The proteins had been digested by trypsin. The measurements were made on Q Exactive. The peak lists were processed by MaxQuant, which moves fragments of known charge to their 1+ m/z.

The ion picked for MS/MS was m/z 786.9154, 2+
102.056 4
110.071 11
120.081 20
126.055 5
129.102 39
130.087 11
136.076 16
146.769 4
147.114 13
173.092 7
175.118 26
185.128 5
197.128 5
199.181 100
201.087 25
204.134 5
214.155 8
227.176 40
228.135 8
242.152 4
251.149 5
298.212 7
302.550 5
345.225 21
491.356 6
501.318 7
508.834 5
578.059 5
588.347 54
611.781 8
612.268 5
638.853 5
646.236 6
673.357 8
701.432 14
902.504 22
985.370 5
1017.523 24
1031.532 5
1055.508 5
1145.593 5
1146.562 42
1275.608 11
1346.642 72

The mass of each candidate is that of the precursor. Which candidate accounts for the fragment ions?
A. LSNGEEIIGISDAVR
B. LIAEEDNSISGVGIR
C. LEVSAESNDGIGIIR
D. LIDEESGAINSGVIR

Answer: B
Totals of matched b and y ions: 2 for A, 12 for B, 1 for C and 3 for D.

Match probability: 99%
Fragment assignments: 175.12 (y1); 345.23 (y3); 501.32 (y5); 588.35 (y6); 701.43 (y7); 902.50 (y9); 1017.52 (y10); 1146.56 (y11); 1275.61 (y12); 1346.64 (y13); 227.18 (b2); 298.21 (b3); 1055.51 (b10-NH3); 199.18 (a2); 173.09 (internal AE-CO); 185.13 (internal IA); 201.09 (internal AE); 102.06 (imm E)